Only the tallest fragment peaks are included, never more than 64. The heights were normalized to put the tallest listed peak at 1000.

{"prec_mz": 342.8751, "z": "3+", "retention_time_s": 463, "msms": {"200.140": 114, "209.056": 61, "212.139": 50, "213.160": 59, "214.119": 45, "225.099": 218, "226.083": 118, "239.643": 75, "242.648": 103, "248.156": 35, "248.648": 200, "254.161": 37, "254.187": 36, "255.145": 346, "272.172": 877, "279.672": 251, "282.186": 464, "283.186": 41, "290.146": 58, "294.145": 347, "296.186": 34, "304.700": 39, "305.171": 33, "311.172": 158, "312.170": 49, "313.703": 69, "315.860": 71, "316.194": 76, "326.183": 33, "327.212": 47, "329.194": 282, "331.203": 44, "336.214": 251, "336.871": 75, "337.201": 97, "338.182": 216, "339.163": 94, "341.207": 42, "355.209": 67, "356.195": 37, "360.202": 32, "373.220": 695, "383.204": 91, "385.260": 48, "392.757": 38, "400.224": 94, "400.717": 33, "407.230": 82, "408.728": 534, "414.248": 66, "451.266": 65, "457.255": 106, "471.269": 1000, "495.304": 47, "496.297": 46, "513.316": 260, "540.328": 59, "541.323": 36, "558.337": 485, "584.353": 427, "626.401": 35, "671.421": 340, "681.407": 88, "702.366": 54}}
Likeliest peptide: QNILK(+57.02)TPR [probable, 90%]
Modified residues: carbamidomethylation on K5 | Elemental formula: C44H79N15O13 | Calculated mass: 1025.5982 Da | Precursor error: +5.1 ppm | Matched intensity: 44% | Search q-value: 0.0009 | Measured neutral mass: 1025.603 Da
Annotation:
y2 272.172
y3 373.220
y4 558.337
y2-17 255.145
y5 671.421
y4^2+ 279.672
y5^2+ 336.214
b2-18 225.099
b3-18 338.182
b2-17 226.083
prec-17^3+ 337.201
b3-17 339.163
prec-18^3+ 336.871
y3-18 355.209
b4-18 451.266
y4-18 540.328
y5-18^2+ 327.212
y6^2+ 392.757
y2-18 254.161
b3 356.195

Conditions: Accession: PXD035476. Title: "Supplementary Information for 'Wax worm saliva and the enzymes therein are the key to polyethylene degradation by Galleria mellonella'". The biological material was derived from Galleria mellonella. Experimental condition: material: saliva; time: larva; medium: beeswax. Cleaved with trypsin. The data come from Q Exactive HF.